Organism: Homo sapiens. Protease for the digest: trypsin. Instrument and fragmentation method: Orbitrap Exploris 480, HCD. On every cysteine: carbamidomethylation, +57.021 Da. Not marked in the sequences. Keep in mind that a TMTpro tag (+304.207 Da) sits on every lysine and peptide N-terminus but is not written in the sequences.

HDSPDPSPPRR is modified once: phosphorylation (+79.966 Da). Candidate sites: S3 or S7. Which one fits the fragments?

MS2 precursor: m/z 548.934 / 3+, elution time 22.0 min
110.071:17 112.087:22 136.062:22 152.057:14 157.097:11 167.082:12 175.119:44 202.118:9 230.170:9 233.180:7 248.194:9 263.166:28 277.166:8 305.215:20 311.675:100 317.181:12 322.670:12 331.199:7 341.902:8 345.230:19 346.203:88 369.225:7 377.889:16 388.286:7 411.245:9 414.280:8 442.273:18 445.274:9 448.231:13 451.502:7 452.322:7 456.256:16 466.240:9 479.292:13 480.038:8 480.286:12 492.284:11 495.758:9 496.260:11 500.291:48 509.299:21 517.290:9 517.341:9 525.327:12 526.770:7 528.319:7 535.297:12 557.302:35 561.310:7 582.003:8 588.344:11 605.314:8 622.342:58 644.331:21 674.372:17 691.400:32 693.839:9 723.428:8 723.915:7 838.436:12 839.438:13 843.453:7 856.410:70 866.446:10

S7 carries the modification: HDSPDPS(+79.97)PPRR. A fit to b3 2+ at 322.670, b3 at 644.331 and b5 at 856.410 is obtained with S7 and not with S3.

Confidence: 98%
Marked peaks: {"Imm-H": 110.071, "Imm-R-NH3": 112.087, "y1": 175.119, "y4 2+": 263.166, "cleaved tag": 305.215, "b3 2+": 322.670, "y6-H3PO4 2+": 346.203, "y3-NH3": 411.245, "a1": 414.280, "b1": 442.273, "y9-H3PO4 2+": 495.758, "y4": 525.327, "b2": 557.302, "b3": 644.331, "y6-H3PO4": 691.400, "b5": 856.410}